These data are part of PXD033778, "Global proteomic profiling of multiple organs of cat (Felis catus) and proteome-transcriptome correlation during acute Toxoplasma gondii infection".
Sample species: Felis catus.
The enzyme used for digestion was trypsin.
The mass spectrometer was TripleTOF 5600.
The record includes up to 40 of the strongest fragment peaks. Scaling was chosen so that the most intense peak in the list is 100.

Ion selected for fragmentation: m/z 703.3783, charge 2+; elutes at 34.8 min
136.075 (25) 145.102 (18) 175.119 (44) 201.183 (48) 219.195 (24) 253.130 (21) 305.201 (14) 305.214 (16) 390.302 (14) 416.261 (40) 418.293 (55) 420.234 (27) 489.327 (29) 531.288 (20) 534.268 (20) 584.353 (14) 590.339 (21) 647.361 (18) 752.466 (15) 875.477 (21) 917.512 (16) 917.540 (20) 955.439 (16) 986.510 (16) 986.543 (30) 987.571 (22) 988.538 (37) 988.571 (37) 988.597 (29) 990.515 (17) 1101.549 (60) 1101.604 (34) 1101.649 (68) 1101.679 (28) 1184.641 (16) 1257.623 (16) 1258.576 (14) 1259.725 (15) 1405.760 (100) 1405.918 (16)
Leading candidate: (+304.21)-DNLLDDLQR
Posterior probability: 0.99
Elemental formula: C52[13C]7H100N17[15N]O21
Precursor error: -6.8 ppm
Explained intensity: 29%
Bonds covered: 5 of 8
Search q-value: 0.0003
Protein: Desmin (DES, A0ABI7XZW9)
Protein positions: 225-233
Precursor neutral mass: 1404.742 Da
What each peak is: 175.12 y(1), 305.21 intact tag, 416.26 y(3), 420.23 b(1), 531.29 y(4), 647.36 b(3), 875.48 b(5), 986.51 y(8), 990.52 b(6), 1405.76 prec